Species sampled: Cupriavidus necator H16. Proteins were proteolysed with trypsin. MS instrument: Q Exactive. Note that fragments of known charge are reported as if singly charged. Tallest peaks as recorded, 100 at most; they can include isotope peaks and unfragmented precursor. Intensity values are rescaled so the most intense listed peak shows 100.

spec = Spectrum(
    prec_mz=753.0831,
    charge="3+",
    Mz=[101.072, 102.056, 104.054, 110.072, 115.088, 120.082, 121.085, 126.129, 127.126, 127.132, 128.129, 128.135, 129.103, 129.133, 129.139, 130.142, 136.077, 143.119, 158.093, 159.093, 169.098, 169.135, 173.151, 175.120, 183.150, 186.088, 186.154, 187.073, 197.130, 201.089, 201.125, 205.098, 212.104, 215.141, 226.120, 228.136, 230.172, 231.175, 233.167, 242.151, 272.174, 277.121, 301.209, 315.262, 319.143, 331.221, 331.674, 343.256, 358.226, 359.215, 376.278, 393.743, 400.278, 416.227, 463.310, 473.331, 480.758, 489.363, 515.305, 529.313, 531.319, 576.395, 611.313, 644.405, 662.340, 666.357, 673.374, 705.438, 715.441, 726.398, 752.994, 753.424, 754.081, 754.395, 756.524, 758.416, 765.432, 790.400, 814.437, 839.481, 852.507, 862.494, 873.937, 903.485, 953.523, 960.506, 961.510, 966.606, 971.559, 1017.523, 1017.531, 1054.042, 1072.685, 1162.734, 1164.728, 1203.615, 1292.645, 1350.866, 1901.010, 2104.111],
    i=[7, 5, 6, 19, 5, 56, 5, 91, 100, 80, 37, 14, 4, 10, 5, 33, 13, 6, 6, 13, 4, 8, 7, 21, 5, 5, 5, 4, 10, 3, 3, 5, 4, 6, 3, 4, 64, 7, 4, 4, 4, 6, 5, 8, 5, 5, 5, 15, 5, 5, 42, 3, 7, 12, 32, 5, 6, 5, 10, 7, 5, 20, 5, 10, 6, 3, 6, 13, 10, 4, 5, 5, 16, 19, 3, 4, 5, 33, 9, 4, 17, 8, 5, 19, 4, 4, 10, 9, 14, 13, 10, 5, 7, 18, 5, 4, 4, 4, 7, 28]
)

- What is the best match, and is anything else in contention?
  #1 [+229.1629]-EGVM[+15.9949]AGIGGFGALFELSK[+229.1629] (0.99)

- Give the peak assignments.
  376.278 [y1 +K[+229.1629]] | 463.310 [y2 +S] | 576.395 [y3 +L] | 705.438 [y4 +E] | 852.507 [y5 +F] | 359.215 [b1 +[+229.1629]-E] | 515.305 [b3 +GV] | 662.340 [b4 +M[+15.9949]] | 790.400 [b6 +AG] | 903.485 [b7 +I] | 960.506 [b8 +G] | 1017.523 [b9 +G] | 1292.645 [b12 +FGA] | 726.398 [b6-CH4SO] | 839.481 [b7-CH4SO] | 1203.615 [b11-H2O] | 331.221 [a1] | 228.136 [internal GIG] | 242.151 [internal AGI] | 319.143 [internal GGFG] | 102.056 [imm(E)] | 104.054 [imm(M)] | 120.082 [imm(F)] | 230.172 [intact tag] | 126.129 [tag reporter] | 127.126 [tag reporter] | 127.132 [tag reporter] | 128.129 [tag reporter] | 128.135 [tag reporter] | 129.133 [tag reporter] | 129.139 [tag reporter] | 130.142 [tag reporter] | 121.085 [imm(F) M+1] | 231.175 [intact tag M+1]

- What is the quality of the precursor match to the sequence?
  The calculated m/z comes out at 753.0816, for an error of +2.0 ppm.

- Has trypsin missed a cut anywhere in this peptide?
  No site was missed.

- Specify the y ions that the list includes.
  y1, y2, y3, y4 and y5.